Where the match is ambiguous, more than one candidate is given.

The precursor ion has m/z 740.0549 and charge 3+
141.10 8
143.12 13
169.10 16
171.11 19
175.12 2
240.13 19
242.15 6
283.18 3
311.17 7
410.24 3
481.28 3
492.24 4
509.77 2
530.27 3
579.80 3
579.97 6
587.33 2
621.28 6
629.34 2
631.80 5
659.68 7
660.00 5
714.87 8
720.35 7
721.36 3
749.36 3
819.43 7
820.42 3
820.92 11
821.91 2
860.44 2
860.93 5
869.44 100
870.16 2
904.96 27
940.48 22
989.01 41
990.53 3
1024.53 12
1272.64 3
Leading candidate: AVAPAAPPDRPADAVVVEETSR (near certain, 99%)
Modified residues: none; Calculated monoisotopic mass: 2217.1390 Da; Share of listed intensity explained: 86%; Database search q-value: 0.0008; From protein: Peroxisomal multifunctional enzyme type 2 (hsd17b4, Q8AYH1); Location: 471-492; Organism: Danio rerio; Measured neutral mass: 2217.143 Da; Order not shown by the fragments: A1-V2, P8-D9, P11-V15, E19-S21
Marked peaks: 175.12 [y1]; 492.24 [y4]; 621.28 [y5]; 720.35 [y6]; 819.43 [y7]; 1272.64 [y12]; 714.87 [y13++]; 820.92 [y15++]; 869.44 [y16++]; 904.96 [y17++]; 940.48 [y18++]; 989.01 [y19++]; 1024.53 [y20++]; 171.11 [b2]; 242.15 [b3]; 410.24 [b5]; 481.28 [b6]; 860.44 [y16-H2O++]; 860.93 [y16-NH3++]; 143.12 [a2]; 141.10 [int(AP-CO)]; 169.10 [int(AP)]; 240.13 [int(APA)]; 311.17 [int(APAA)]

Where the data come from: The origin of the sample is Danio rerio. The sample: material: gut; genotype: wild type. Enzyme used for proteolysis: trypsin. Fragmentation by HCD; spectra measured on Orbitrap Exploris 480.